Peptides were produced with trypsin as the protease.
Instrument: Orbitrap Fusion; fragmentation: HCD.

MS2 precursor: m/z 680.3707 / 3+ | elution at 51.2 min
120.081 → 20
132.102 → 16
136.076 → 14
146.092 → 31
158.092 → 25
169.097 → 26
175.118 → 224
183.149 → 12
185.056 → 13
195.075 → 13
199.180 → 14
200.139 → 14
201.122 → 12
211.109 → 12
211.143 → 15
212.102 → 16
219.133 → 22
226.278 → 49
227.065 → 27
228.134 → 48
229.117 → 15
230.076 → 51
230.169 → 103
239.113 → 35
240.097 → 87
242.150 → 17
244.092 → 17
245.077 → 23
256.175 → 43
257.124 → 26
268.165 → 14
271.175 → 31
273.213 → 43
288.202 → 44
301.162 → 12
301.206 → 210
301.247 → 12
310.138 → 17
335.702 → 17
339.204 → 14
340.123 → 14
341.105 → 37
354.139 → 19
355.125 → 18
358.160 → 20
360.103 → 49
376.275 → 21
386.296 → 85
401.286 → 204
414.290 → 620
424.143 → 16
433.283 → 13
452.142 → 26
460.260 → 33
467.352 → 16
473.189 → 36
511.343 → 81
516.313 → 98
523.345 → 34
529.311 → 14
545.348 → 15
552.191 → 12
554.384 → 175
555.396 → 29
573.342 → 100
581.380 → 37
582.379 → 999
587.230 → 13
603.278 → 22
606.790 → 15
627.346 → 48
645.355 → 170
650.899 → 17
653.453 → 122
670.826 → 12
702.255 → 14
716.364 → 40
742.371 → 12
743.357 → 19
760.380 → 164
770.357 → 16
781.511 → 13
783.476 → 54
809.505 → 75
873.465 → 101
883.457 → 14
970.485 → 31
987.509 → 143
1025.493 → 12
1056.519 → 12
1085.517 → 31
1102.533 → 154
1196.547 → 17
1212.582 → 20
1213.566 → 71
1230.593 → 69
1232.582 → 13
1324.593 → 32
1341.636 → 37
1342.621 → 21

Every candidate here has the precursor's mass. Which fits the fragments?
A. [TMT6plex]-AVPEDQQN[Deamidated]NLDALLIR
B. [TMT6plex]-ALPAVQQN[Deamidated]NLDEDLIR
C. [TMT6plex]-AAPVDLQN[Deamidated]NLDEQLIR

Candidate B. b and y ions with a match: 4 for A, 15 for B and 4 for C.

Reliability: confident, 98%
Fragment ions: 158.09 = y1-NH3, 169.10 = int PA, 175.12 = y1, 183.15 = int LP-CO, 200.14 = int VQ-CO, 201.12 = int LD-CO, 211.14 = int LP, 227.07 = int DE-H2O, 228.13 = int VQ, 229.12 = int LD, 230.08 = int N[Deamidated]N, 230.17 = cleaved tag, 244.09 = int QN[Deamidated], 245.08 = int DE, 257.12 = int QQ, 268.17 = int PAV, 271.18 = y2-NH3, 273.21 = a1, 288.20 = y2, 301.21 = b1, 358.16 = int LDE, 360.10 = int DED, 386.30 = a2, 401.29 = y3, 414.29 = b2, 473.19 = int LDED, 511.34 = b3, 516.31 = y4, 554.38 = a4, 582.38 = b4, 606.79 = y10-H2O^2, 627.35 = y5-H2O, 645.36 = y5, 670.83 = y11-H2O^2, 742.37 = y6-H2O, 743.36 = y6-NH3, 760.38 = y6, 781.51 = a6, 809.51 = b6, 873.47 = y7, 970.49 = y8-NH3, 987.51 = y8, 1085.52 = y9-NH3, 1102.53 = y9, 1212.58 = y10-H2O, 1213.57 = y10-NH3, 1230.59 = y10